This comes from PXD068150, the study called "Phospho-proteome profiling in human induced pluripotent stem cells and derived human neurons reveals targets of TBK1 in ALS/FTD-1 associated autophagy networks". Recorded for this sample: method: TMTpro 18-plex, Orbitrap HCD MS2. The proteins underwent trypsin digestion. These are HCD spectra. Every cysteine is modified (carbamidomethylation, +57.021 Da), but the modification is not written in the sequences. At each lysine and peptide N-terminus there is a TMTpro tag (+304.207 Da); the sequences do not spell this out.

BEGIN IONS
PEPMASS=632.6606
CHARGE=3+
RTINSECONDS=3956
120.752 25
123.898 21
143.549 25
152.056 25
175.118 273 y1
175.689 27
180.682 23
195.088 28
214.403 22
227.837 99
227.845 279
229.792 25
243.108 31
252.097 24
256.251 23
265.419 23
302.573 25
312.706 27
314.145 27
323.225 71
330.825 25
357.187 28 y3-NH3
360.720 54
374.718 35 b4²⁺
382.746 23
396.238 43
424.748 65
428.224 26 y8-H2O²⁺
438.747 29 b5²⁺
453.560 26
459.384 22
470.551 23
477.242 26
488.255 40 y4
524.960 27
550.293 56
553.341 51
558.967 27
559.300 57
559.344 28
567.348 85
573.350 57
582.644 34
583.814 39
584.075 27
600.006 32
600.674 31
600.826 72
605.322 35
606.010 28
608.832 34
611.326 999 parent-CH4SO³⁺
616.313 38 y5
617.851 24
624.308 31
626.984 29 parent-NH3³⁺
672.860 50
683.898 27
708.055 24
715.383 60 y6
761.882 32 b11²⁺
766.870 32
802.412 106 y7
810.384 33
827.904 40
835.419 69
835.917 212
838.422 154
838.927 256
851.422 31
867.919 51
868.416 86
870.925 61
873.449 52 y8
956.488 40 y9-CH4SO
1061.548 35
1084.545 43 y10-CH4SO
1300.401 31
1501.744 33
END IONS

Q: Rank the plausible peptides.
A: SRAEQM[Oxidation]ASVQNAQR
ID confidence: firm
Other candidates: none found

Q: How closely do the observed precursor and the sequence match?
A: The error is -0.2 ppm, given a calculated m/z of 632.6607.

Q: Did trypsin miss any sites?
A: 1 missed: after R2.

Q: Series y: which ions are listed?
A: y1, y4, y5, y6, y7 and y8.

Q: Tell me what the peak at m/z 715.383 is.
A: It is y6 at m/z 715.383: the last 6 residues (VQNAQR), charge 1+.